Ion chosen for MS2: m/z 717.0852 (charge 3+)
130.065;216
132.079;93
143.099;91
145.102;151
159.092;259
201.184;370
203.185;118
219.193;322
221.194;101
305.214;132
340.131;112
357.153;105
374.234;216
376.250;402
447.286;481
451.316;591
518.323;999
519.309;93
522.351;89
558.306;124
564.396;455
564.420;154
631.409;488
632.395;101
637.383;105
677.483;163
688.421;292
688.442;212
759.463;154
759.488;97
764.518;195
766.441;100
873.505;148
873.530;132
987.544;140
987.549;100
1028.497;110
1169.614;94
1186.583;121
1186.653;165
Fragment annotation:
y1 451.316
y2 564.396
y3 677.483
y4 764.518
b1 376.250
b2 447.286
b3 518.323
b4 631.409
b5 688.421
b6 759.463
b7 873.505
b8 987.549
b10 1186.653
b10-NH3 1169.614
internal NNQ 357.153
cleaved tag 305.214
Possible peptides: {"[iTRAQ8plex]-AAAIGANNQAAQSILK[iTRAQ8plex]": 0.99}
Elemental formula: C79[13C]14H161N27[15N]2O28
Monoisotopic mass: 2148.2476 Da
Intensity explained: 58%
Bonds covered: 13 of 15
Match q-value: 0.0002
Protein's organism: Arachis hypogaea

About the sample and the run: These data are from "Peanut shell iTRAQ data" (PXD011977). The sample material stems from Arachis hypogaea. Sample conditions: run type: fraction series; material: shell; extract: high-pH reversed-phase peptide fraction; itraq channels: mixed treatment conditions. The proteins underwent trypsin digestion. Note that the instrument was TripleTOF 5600.